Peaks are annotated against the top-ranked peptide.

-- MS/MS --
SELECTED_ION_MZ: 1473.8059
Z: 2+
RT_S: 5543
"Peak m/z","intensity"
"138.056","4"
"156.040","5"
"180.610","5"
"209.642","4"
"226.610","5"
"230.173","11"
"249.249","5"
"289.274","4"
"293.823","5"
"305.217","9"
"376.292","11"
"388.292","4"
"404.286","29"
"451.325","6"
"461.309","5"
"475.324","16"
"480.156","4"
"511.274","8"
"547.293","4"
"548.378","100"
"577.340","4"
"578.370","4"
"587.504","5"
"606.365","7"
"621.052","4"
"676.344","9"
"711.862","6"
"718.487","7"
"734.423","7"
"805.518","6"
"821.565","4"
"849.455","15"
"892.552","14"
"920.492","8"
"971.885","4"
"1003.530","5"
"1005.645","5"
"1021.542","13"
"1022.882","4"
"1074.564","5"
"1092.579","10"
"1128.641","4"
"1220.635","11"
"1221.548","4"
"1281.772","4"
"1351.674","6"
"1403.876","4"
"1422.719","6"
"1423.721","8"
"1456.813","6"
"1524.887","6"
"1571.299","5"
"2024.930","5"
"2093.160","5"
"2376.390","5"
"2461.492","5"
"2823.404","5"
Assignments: 305.217: cleaved tag; 376.292: a1; 404.286: b1; 451.325: y1; 475.324: b2; 548.378: y2; 578.370: a3; 606.365: b3; 718.487: y4; 734.423: b4; 805.518: y5; 849.455: b5; 892.552: y6; 920.492: b6; 1003.530: b7-H2O; 1005.645: y7; 1021.542: b7; 1074.564: b8-H2O; 1092.579: b8; 1220.635: b9; 1351.674: b10; 1422.719: b11; 1423.721: b11 M+1; 1524.887: y11
Top candidate: (tmtpro)-VAMQDATAQMAMLQFISSGLPK(tmtpro), very high
PTMs: a TMTpro tag on the N-terminus and a TMTpro tag on K22 | Formula: C117[13C]14H218N28[15N]4O37S3 | Share of listed intensity explained: 65% | Protein: Aconitate hydratase, mitochondrial (Aco2, Q99KI0) | Position in protein: 96-117 | Measured neutral mass: 2945.597 Da | Residues whose order the peaks leave open: M12-F15, G19-L20

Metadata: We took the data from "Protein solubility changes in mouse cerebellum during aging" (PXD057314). Sample organism: Mus musculus. Recorded for this sample: run type: fraction series; material: cerebellum; fraction: 42. The proteins were cleaved with trypsin. Acquisition: HCD on Orbitrap Exploris 480.